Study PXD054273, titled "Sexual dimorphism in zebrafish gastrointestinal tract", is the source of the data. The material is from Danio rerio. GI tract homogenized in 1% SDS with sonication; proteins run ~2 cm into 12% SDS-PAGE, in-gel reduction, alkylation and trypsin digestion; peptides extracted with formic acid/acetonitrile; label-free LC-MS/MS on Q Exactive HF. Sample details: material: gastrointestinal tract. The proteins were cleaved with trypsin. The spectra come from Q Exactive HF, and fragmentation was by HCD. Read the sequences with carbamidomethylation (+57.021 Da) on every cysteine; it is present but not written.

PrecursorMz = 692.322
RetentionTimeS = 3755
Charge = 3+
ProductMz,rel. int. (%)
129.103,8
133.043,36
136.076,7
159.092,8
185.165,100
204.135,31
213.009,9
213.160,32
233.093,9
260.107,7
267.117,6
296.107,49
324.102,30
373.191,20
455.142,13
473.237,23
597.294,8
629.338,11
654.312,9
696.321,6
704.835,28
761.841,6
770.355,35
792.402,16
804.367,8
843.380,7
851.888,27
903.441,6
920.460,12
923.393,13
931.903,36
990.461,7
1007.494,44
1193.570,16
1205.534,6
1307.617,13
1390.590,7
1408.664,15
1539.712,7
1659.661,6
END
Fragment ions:
y2 +GK	204.14
y5 +PGN[+0.9840]	473.24
y6 +R	629.34
y7 +Y	792.40
y8 +Q	920.46
y9 +S	1007.49
y10 +W	1193.57
y10(2+)	597.29
y11 +N	1307.62
y11(2+)	654.31
y12 +T	1408.66
y12(2+)	704.84
y13 +M	1539.71
y13(2+)	770.36
y14(2+) +Y	851.89
y15(2+) +C	931.90
b2 +LV	213.16
b3 +C	373.19
y1-18	129.10
y8-17	903.44
y9-17	990.46
y12-17(2+)	696.32
y13-17(2+)	761.84
y14-17(2+)	843.38
y15-17(2+)	923.39
a2	185.17
int(VC)	260.11
int(CY-28)	296.11
int(CY)	324.10
int(CYM)	455.14
C(cam) immonium	133.04
Y immonium	136.08
W immonium	159.09
Match: LVCYMTNWSQYRPGN[+0.9840]GK (high)
Mods: deamidation on N15 | Chemical formula: C91H135N25O27S2 | Theoretical neutral mass: 2073.9401 Da | Matched intensity: 93% | Cleavages seen: 12 of 16 | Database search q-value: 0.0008 | Protein match: chitinase (chia.1, Q7ZVF1) | Location: 24-40 | Protein's organism: Danio rerio | Measured neutral mass: 2073.944 Da